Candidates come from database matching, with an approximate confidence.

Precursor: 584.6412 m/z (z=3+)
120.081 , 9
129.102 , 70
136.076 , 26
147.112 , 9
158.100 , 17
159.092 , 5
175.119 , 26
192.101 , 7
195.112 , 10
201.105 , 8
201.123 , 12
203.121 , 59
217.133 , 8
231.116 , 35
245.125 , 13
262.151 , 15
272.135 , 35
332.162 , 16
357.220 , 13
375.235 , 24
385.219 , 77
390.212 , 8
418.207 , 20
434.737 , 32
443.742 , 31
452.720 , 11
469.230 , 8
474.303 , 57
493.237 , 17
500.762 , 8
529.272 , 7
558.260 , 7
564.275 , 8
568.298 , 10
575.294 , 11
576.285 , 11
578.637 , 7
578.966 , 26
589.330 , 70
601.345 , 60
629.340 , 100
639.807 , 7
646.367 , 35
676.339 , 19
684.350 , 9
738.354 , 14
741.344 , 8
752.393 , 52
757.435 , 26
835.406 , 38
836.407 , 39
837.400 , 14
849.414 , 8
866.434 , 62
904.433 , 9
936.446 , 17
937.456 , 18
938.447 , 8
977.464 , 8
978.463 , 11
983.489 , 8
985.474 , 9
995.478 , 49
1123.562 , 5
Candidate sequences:
  RDIPFKENYDVLSR 0.99
PTMs: none; Monoisotopic mass: 1750.9002 Da; Precursor mass error: +0.9 ppm; Explained intensity: 59%; Source protein: Metallophosphoesterase 1 (MPPE1, Q53F39); Protein positions: 271-284; Species: Homo sapiens
Fragment assignments: {"y1+": 175.119, "y2+": 262.151, "y3+": 375.235, "y4+": 474.303, "y5+": 589.330, "y6+": 752.393, "y7+": 866.434, "y8+": 995.478, "y9+": 1123.562, "y11++": 684.350, "b2+": 272.135, "b3+": 385.219, "b5+": 629.340, "b6+": 757.435, "b7++": 443.742, "b8++": 500.762, "b10++": 639.807, "y2-NH3+": 245.125, "y7-NH3+": 849.414, "y8-H2O+": 977.464, "b7-H2O++": 434.737, "b8-NH3+": 983.489, "a3+": 357.220, "a5+": 601.345, "precursor-H2O+++": 578.637, "precursor-NH3+++": 578.966, "internal LS": 201.123, "imm. F": 120.081, "imm. Y": 136.076}

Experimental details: Sample origin: Homo sapiens. Peptide fragmentation: HCD.